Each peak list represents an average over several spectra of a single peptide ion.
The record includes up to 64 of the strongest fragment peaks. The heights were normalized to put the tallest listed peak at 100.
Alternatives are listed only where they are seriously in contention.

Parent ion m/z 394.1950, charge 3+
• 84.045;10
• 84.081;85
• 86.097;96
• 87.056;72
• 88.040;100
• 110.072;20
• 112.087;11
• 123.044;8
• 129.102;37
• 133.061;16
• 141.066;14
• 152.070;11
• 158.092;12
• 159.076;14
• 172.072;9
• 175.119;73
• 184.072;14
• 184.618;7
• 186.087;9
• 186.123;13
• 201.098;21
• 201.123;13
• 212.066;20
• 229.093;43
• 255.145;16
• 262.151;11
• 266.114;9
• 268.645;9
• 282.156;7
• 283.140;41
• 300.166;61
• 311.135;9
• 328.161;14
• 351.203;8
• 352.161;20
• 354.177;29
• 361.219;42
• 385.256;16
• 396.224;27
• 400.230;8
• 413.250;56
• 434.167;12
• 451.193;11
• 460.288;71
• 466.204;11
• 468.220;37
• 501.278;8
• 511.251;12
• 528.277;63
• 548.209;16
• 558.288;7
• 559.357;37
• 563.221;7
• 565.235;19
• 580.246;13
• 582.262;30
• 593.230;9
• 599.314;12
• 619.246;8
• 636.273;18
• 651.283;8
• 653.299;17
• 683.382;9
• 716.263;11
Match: KGNLDANNY[+15.9949]R
Chance of being right: 80%
Could also be: KGNIDANNY[+15.9949]R 15%
Peak labels (first sequence):
175.119 y1
354.177 y2
468.220 y3
582.262 y4
653.299 y5
186.123 b2
300.166 b3
413.250 b4
528.277 b5
599.314 b6
158.092 y1-NH3
451.193 y3-NH3
565.235 y4-NH3
636.273 y5-NH3
282.156 b3-H2O
283.140 b3-NH3
396.224 b4-NH3
511.251 b5-NH3
385.256 a4
172.072 GN internal
186.087 AN internal
201.098 NN-CO internal
229.093 NN internal
84.081 K-NH3 immonium
86.097 L/I immonium
87.056 N immonium
88.040 D immonium
112.087 R-NH3 immonium

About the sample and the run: Material from Escherichia coli was analysed. The spectra were recorded with HCD fragmentation.